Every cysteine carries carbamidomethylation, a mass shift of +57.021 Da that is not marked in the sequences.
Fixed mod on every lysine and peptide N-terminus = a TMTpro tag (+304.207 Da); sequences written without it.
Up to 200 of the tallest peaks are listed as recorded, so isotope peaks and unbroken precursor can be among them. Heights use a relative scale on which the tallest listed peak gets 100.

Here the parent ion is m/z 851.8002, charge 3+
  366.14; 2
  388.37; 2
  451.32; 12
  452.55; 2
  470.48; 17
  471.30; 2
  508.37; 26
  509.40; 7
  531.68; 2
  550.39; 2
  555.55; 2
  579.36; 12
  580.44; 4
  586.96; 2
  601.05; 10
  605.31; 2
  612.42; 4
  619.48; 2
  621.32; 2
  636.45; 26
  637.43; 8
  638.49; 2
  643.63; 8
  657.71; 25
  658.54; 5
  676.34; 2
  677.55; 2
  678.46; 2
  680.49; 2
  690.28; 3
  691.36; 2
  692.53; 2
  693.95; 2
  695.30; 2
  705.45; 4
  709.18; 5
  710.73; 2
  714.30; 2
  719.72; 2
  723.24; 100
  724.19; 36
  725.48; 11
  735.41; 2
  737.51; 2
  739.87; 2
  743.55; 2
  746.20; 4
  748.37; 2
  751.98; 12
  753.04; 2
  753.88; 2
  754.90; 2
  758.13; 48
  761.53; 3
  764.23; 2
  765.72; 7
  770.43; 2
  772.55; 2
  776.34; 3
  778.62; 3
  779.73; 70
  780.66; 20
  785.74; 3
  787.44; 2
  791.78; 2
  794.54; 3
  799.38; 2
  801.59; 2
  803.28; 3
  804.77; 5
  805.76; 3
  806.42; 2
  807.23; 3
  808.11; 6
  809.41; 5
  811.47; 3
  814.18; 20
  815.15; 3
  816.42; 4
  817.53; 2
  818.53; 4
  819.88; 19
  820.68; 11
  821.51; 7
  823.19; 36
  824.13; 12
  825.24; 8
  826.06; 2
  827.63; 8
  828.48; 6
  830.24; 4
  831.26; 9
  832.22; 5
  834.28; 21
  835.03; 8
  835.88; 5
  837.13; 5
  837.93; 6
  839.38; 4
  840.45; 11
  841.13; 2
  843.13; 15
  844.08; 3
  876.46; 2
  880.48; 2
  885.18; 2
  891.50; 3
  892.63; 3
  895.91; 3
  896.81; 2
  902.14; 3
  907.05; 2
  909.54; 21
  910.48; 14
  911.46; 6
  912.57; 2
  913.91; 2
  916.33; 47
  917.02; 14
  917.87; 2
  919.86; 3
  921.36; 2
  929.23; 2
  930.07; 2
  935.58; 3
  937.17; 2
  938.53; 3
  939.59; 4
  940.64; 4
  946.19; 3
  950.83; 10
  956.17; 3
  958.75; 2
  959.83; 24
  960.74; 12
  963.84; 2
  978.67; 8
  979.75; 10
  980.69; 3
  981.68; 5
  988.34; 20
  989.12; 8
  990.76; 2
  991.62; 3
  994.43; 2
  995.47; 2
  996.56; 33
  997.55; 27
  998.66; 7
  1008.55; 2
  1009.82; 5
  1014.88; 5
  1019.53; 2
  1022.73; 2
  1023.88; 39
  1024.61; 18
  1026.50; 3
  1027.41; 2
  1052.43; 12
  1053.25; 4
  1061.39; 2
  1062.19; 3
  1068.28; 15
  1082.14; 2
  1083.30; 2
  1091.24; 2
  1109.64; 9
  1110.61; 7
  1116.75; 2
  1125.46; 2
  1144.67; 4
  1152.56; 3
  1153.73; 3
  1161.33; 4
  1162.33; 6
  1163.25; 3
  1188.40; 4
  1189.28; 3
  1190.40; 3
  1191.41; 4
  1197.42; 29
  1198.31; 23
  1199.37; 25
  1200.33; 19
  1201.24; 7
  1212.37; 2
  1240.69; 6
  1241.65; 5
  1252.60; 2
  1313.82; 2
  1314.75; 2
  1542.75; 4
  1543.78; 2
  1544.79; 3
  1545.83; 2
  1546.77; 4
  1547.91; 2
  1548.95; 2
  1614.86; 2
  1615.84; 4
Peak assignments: 451.32 is y1, 508.37 is y2, 579.36 is y3, 636.45 is y4, 909.54 is y7, 996.56 is y8, 1109.64 is y9, 1240.69 is y10, 1614.86 is y13, 939.59 is b3, 470.48 is b3²⁺, 601.05 is b5²⁺, 1313.82 is b6, 657.71 is b6²⁺, 723.24 is b7²⁺, 779.73 is b8²⁺, 823.19 is b9²⁺, 916.33 is b11²⁺, 959.83 is b12²⁺, 988.34 is b13²⁺, 1023.88 is b14²⁺, 1052.43 is b15²⁺, 814.18 is b9-H2O²⁺, 509.40 is y2 iso1, 580.44 is y3 iso1, 637.43 is y4 iso1, 910.48 is y7 iso1, 1110.61 is y9 iso1, 1241.65 is y10 iso1, 1314.75 is b6 iso1
Call: SKDTCIMISGESGAGK
Conf.: 99%
Elemental formula: C89[13C]21H188N22[15N]6O35S2
Mass error: +1.1 ppm
Share of listed intensity explained: 41%
Protein: Unconventional myosin-Id (Myo1d, Q63357)
Position in protein: 93-108
Taxon: Rattus norvegicus
Residues the ladder does not order: S1-D3, T4-C5, G10-E11

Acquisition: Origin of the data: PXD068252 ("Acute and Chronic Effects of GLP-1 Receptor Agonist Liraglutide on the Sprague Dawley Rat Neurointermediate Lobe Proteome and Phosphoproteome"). Species of origin: Rattus norvegicus. Sample conditions: material: neurointermediate lobe of pituitary; strain: Sprague Dawley; fraction: 10. The protein sample was treated with trypsin for digestion. Instrument used: Orbitrap Fusion Lumos. Fragmentation used: CID. The fragment scans are low resolution (about ±0.5 m/z).